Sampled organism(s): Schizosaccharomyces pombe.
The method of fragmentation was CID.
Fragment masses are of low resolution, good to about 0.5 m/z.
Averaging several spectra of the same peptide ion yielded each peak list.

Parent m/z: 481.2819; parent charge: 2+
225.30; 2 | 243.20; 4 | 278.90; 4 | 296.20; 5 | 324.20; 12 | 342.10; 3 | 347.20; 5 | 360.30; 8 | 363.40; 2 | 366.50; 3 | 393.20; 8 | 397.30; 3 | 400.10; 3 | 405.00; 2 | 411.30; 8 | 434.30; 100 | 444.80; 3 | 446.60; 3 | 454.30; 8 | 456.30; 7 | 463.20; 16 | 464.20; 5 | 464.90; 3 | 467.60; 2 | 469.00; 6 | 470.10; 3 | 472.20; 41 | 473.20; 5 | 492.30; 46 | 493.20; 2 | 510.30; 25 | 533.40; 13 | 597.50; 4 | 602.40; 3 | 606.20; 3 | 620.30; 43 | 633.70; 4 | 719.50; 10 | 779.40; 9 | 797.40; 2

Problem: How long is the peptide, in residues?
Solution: 9 residues long.

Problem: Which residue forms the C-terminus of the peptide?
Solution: Lysine [K].

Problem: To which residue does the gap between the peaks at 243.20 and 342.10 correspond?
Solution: The gap amounts to 98.90; the matching residue is valine (V) at residue mass 99.07.

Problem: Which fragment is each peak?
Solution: [(347.20, "y3 +TVK"), (434.30, "y4 +S"), (533.40, "y5 +V"), (620.30, "y6 +S"), (719.50, "y7 +V"), (360.30, "y7^2+"), (243.20, "b2 +EL"), (342.10, "b3 +V"), (602.40, "y6-18"), (225.30, "b2-18"), (324.20, "b3-18"), (411.30, "b4-18"), (510.30, "b5-18"), (797.40, "b8-18"), (472.20, "precursor-18^2+")]

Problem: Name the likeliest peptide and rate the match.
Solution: ELVSVSTVK
Certainty: very high, 99%
Close rivals: none

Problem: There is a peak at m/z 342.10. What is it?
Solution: mz=342.10; ion=b3; description=the first 3 residues (ELV), charge 1+